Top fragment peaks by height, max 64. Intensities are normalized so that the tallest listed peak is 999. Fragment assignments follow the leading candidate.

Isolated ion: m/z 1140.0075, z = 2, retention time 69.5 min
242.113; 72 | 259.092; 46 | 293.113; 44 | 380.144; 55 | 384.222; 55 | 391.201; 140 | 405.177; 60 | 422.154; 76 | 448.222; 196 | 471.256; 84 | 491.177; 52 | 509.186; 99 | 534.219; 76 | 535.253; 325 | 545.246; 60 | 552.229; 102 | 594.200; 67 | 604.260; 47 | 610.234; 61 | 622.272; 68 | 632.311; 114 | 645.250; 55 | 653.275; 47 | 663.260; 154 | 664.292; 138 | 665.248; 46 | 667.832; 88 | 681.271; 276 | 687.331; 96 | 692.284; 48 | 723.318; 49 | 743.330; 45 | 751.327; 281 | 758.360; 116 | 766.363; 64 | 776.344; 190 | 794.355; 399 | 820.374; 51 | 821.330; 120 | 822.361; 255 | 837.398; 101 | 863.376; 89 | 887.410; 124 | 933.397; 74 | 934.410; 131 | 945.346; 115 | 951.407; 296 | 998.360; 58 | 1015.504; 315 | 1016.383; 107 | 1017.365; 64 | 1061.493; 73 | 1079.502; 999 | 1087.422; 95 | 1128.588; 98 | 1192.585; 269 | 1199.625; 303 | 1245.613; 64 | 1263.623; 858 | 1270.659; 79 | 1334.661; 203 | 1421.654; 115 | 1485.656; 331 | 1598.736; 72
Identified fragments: y3+ +PM(ox)K 391.201 | y4+ +G 448.222 | y5+ +S 535.253 | y6+ +E 664.292 | y7+ +S 751.327 | y8+ +A 822.361 | y9+ +E 951.407 | y10+ +K 1079.502 | y11+ +I 1192.585 | y12+ +A 1263.623 | y12++ 632.311 | y13+ +A 1334.661 | y13++ 667.832 | y14+ +C(triox) 1485.656 | y14++ 743.330 | y15+ +I 1598.736 | b5+ 552.229 | b6+ +E 681.271 | b7+ +I 794.355 | b8+ +C(triox) 945.346 | b9+ +A 1016.383 | b10+ +A 1087.422 | y4-CH4SO+ 384.222 | y5-CH4SO+ 471.256 | y7-CH4SO+ 687.331 | y9-CH4SO+ 887.410 | y9-H2O+ 933.397 | y10-CH4SO+ 1015.504 | y10-H2O+ 1061.493 | y11-CH4SO+ 1128.588 | y12-CH4SO+ 1199.625 | y12-H2O+ 1245.613 | y13-CH4SO+ 1270.659 | y14-CH4SO+ 1421.654 | b3-H2O+ 242.113 | b4-H2O+ 405.177 | b5-H2O+ 534.219 | b6-H2O+ 663.260 | b7-H2O+ 776.344 | a6+ 653.275 | a7+ 766.363 | EE internal 259.092 | YE internal 293.113 | SYE internal 380.144 | YEE internal 422.154 | SYEE internal 509.186
Peptide call: ATSYEEIC(triox)AAIKEASESGPM(ox)K (very likely); ATSYEEIC(triox)AAIKEASESGP(ox)MK (long shot)
Positional isomers that this scan does not fully resolve.
Elemental formula: C93H151N23O39S2
Matched intensity: 86%
Cleavages seen: 14 of 20
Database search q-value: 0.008
Taxon: Ectocarpus siliculosus
Order taken from the database: A1-E5, P19-K21

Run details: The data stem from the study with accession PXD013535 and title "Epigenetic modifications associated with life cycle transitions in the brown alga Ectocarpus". Biological source: Ectocarpus siliculosus. Recorded for this sample: strain: Ec32; material: histones from isolated nuclei; extract: acid-extracted histones, SDS-PAGE gel band, protease digest. Digest: trypsin. Instrument and fragmentation method: Q Exactive HF-X, HCD.